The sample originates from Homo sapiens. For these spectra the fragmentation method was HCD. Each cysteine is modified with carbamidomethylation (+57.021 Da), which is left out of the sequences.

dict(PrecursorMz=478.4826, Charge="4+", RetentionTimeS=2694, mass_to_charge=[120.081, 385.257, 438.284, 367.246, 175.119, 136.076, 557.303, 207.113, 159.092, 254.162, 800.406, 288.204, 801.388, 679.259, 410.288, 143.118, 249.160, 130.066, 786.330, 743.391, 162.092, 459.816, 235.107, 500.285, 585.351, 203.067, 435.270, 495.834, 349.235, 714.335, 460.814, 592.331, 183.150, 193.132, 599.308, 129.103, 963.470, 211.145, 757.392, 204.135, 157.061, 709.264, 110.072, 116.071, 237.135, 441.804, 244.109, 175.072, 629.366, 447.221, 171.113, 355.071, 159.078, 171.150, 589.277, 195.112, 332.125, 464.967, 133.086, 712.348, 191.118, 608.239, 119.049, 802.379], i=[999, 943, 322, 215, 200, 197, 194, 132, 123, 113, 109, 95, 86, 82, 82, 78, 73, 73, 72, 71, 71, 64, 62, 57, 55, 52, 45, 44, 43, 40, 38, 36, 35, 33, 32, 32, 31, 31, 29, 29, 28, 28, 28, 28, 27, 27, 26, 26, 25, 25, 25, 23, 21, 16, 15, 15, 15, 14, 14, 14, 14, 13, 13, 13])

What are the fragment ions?
y1+ 175.119 | y2+ 288.204 | y3+ 385.257 | y3++ 193.132 | y4+ 500.285 | y5+ 557.303 | y6+ 743.391 | y7+ 800.406 | y8+ 963.470 | b2+ 235.107 | y3-H2O+ 367.246 | b3-H2O+ 332.125 | a2+ 207.113 | SD-CO internal 175.072 | PI-CO internal 183.150 | SD internal 203.067 | PI internal 211.145 | HV internal 237.135 | GW internal 244.109 | H immonium 110.072 | F immonium 120.081 | Y immonium 136.076 | W immonium 159.092

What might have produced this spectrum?
1. FSDAGPHVHYGWGDPIR - 99%

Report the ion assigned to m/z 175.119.
m/z 175.119 is labelled y1+, which refers to the last residue (R), charge 1+.

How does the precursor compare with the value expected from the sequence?
The m/z calculates to 478.4788, so the error is +8.0 ppm.

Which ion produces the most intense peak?
Identity of m/z 120.081: F immonium - the immonium ion of phenylalanine.

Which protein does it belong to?
Fibroblast growth factor 19 (FGF19, O95750), residues 27 to 43.